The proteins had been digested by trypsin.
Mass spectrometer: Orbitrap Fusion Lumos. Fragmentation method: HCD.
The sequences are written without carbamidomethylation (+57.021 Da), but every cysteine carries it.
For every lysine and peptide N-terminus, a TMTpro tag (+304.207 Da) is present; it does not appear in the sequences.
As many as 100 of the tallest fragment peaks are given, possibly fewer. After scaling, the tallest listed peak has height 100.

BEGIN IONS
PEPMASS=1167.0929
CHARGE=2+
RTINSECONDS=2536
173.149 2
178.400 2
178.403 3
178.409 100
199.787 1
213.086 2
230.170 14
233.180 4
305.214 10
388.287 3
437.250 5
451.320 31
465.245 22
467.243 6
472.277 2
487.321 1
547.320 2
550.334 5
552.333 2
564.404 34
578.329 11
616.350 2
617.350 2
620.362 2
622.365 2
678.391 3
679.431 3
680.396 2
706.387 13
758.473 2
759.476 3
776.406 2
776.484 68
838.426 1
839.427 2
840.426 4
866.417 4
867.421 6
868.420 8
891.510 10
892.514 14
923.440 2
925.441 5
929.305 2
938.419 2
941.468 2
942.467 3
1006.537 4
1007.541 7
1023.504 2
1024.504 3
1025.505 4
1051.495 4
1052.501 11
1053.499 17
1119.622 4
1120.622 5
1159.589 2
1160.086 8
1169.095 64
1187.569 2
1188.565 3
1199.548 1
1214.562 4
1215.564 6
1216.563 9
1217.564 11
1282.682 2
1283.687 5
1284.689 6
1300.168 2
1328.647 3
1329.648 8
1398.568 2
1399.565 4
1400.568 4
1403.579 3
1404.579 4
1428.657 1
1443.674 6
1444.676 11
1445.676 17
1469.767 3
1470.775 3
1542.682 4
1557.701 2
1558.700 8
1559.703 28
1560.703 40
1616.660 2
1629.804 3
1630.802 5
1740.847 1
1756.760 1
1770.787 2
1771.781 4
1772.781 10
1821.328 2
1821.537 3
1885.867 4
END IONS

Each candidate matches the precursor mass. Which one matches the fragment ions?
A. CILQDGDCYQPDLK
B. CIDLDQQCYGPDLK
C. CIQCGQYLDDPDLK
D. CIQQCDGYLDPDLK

CIQCGQYLDDPDLK (C). The matched b and y ions number 7 for A, 7 for B, 16 for C and 9 for D.

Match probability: 99%
Ion assignments: tag ion 305.214, a1 437.250, y1 451.320, b1 465.245, a2 550.334, y2 564.404, b2 578.329, a3 678.391, y3 679.431, b3 706.387, y4-H2O 758.473, y4 776.484, a4 838.426, b4 866.417, y5 891.510, b5 923.440, y6 1006.537, a6 1023.504, b6 1051.495, y7 1119.622, y7 13C 1120.622, b7 1214.562, b7 13C 1215.564, y8 1282.682, b10 1557.701